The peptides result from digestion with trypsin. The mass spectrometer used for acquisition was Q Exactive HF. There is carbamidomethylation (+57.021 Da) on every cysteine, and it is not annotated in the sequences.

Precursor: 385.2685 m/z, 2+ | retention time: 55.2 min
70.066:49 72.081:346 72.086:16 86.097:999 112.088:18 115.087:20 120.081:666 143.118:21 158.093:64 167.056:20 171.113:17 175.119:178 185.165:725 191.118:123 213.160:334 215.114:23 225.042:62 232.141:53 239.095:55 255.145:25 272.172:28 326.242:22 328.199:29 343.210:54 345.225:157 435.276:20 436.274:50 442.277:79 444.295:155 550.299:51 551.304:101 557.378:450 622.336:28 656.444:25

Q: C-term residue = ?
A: The residue is arginine (R).

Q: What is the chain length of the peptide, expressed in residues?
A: It has 7 residues.

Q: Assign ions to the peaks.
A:
- y1, 175.119
- y2, 232.141
- y3, 345.225
- y4, 444.295
- y5, 557.378
- y6, 656.444
- b2, 213.160
- b3, 326.242
- y1-NH3, 158.093
- y2-NH3, 215.114
- y3-NH3, 328.199
- a2, 185.165
- internal-LG-CO, 143.118
- internal-LG, 171.113
- imm(V), 72.081
- imm(L/I), 86.097
- imm(R-NH3), 112.088

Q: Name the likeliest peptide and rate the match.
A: LVLVLGR
Confidence in the match: 0.99